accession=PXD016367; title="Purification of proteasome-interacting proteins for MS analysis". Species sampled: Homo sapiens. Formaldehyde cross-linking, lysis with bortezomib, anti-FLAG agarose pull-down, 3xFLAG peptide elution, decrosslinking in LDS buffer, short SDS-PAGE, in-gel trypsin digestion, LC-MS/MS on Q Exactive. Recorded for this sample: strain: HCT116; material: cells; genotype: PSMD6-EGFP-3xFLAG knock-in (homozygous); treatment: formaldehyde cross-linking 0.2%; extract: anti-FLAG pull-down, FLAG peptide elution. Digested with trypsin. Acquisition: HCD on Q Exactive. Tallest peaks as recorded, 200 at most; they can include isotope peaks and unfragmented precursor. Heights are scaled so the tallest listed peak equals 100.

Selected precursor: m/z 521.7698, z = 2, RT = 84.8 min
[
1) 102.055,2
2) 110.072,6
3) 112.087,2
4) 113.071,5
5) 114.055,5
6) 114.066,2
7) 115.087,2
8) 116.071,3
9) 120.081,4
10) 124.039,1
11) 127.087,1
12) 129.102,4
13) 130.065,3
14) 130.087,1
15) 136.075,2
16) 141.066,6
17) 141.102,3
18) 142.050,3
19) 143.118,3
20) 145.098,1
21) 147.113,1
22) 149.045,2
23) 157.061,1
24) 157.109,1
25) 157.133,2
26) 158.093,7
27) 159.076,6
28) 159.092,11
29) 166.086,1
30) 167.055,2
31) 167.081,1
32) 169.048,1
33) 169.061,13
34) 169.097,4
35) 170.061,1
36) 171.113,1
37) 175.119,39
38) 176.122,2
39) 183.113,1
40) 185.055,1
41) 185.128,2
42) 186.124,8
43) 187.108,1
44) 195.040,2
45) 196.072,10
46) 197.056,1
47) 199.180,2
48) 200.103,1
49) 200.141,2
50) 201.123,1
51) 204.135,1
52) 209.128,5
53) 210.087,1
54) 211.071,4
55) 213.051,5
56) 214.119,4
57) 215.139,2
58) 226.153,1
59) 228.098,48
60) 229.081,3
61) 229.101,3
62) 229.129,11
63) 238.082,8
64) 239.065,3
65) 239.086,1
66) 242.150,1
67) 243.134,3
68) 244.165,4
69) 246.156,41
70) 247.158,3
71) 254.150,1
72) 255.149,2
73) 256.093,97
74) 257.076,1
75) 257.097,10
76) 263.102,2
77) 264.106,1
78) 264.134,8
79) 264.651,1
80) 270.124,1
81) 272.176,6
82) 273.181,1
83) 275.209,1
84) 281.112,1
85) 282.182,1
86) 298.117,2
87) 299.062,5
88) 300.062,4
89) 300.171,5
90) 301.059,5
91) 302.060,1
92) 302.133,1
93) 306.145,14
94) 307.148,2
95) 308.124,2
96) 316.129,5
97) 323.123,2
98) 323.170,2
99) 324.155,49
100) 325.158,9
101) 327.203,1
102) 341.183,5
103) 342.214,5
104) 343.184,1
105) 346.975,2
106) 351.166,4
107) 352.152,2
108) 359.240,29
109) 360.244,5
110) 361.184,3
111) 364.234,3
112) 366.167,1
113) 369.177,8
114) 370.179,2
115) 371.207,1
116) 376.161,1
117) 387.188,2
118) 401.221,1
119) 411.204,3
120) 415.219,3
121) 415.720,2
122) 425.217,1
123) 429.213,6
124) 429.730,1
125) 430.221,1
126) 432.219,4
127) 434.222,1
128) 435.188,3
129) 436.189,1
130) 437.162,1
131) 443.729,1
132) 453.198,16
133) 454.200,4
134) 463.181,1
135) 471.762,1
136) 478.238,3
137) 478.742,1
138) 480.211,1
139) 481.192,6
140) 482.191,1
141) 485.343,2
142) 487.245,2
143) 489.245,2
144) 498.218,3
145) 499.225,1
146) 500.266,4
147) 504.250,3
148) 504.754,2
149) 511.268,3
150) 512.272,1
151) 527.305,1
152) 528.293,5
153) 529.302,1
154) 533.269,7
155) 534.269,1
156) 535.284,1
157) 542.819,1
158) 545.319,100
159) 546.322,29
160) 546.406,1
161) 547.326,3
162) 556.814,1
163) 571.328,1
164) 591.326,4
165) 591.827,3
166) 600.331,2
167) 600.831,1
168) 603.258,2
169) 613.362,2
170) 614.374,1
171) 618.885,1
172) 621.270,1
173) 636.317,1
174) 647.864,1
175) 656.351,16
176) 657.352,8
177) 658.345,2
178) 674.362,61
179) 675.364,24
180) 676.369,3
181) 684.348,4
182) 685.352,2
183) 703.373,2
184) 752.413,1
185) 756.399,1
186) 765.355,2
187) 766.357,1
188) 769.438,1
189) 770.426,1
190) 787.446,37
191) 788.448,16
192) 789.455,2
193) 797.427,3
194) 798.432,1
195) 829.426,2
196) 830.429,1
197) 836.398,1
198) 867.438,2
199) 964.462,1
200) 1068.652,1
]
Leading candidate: [Delta:H(2)C(2)]-DNLEWLAR, probability 75%
Measured neutral mass: 1041.525 Da
Interpreted peaks:
  102.06 immonium E
  112.09 immonium R-NH3
  114.06 a1
  142.05 b1
  157.11 y1-H2O
  157.13 int(LA-CO)
  158.09 y1-NH3
  159.09 immonium W
  175.12 y1
  176.12 y1 M+1
  185.13 int(LA)
  215.14 int(LE-CO)
  228.10 a2
  229.10 a2 M+1
  229.13 y2-NH3
  238.08 b2-H2O
  239.07 b2-NH3
  239.09 b2-H2O M+1
  243.13 int(LE)
  246.16 y2
  247.16 y2 M+1
  256.09 b2
  257.10 b2 M+1
  264.65 y4-NH3 2+
  272.18 int(WL-CO)
  273.18 int(WL-CO) M+1
  298.12 int(EW-H2O)
  300.17 int(WL)
  316.13 int(EW)
  341.18 a3
  342.21 y3-NH3
  351.17 b3-H2O
  352.15 b3-NH3
  359.24 y3
  360.24 y3 M+1
  369.18 b3
  370.18 b3 M+1
  371.21 int(WLA)
  411.20 int(LEW-H2O)
  429.21 int(LEW)
  480.21 b4-H2O
  481.19 b4-NH3
  482.19 b4-NH3 M+1
  498.22 b4
  499.23 b4 M+1
  527.31 y4-H2O
  528.29 y4-NH3
  545.32 y4
  546.32 y4 M+1
  547.33 y4 M+2
  656.35 y5-H2O
  657.35 y5-H2O M+1
  674.36 y5
  675.36 y5 M+1
  676.37 y5 M+2
  769.44 y6-H2O
  770.43 y6-NH3
  787.45 y6
  788.45 y6 M+1
  789.46 y6 M+2